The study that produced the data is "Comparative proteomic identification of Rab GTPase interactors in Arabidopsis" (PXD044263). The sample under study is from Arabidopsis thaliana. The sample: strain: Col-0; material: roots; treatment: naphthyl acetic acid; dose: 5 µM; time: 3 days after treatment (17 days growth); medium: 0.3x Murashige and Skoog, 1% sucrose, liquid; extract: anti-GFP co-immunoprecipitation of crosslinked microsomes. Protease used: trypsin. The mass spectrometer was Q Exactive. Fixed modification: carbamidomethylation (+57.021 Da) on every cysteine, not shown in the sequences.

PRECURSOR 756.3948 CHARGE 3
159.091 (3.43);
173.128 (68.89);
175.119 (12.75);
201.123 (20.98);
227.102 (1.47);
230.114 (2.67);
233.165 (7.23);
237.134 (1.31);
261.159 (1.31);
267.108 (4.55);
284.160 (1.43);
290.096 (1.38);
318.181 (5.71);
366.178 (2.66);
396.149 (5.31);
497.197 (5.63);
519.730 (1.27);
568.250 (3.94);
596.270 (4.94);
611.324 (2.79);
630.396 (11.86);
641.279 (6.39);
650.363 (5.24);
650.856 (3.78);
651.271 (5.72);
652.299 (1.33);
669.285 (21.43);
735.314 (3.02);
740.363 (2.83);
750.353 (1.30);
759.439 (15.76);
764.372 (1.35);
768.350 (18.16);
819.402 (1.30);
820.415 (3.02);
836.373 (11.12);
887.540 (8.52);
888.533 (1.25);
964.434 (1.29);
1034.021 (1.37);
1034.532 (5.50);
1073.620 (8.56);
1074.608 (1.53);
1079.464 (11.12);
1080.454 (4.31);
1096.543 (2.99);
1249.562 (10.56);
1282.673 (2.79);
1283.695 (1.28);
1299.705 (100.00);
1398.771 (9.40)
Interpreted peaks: 175.12 is y1 | 630.40 is y5 | 759.44 is y6 | 887.54 is y7 | 1073.62 is y8 | 1299.71 is y10 | 650.36 is y10^2 | 1398.77 is y11 | 1034.02 is y17^2 | 201.12 is b2 | 819.40 is b14^2 | 1282.67 is y10-NH3 | 284.16 is b3-H2O | 173.13 is a2 | 227.10 is int(PE) | 237.13 is int(HV) | 267.11 is int(EH) | 366.18 is int(EHV) | 159.09 is immonium W
Call: TVTATEEHVPEWKEQITIR
Match confidence: good
Other contenders: none close
Formula: C100H159N27O33; Theoretical neutral mass: 2266.1594 Da; Share of listed intensity explained: 64%; Bonds covered: 8 of 18; Source protein: Probable metal-nicotianamine transporter YSL6 (YSL6, Q6R3K6); Species: Arabidopsis thaliana; Order taken from the database: T1-V2, T3-H8, P10-E11, Q15-I18